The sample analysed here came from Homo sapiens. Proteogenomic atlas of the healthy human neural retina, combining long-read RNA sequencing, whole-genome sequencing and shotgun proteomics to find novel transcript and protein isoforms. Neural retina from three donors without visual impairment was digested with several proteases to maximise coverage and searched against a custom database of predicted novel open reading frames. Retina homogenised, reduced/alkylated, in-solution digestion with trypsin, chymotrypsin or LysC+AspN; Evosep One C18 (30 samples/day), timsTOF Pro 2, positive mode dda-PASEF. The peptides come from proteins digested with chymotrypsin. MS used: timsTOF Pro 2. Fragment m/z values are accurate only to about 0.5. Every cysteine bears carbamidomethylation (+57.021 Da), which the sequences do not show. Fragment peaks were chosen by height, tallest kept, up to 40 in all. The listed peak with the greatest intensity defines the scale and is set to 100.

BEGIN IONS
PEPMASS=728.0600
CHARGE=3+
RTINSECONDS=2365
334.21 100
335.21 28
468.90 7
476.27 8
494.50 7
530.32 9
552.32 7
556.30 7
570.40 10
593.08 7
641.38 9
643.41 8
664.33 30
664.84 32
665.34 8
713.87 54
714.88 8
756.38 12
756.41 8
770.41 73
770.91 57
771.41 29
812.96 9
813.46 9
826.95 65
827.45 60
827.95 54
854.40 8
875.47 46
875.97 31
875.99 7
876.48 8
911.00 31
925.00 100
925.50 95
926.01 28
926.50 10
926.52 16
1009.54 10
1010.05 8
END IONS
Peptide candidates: {"YRHIADLAGNSEVILPVPAF": "near certain, 99%"}
Elemental formula: C101H156N26O28
Calculated monoisotopic mass: 2181.1582 Da
Precursor error: -0.0 ppm
Matched intensity: 51%
Backbone bonds with an ion: 12 of 19
Protein: Alpha-enolase (ENO1, P06733)
Taxon: Homo sapiens
Identified fragments: 334.21: y3; 476.27: b13(3+); 530.32: y5; 552.32: b4-18; 556.30: b10(2+); 570.40: b4; 641.38: b5; 643.41: y6; 664.33: b12(2+); 713.87: b13(2+); 756.38: b6; 770.41: b14(2+); 826.95: b15(2+); 854.40: y17-18(2+); 875.47: b16(2+); 925.00: b17(2+); 1009.54: b19(2+); 1010.05: y19(2+)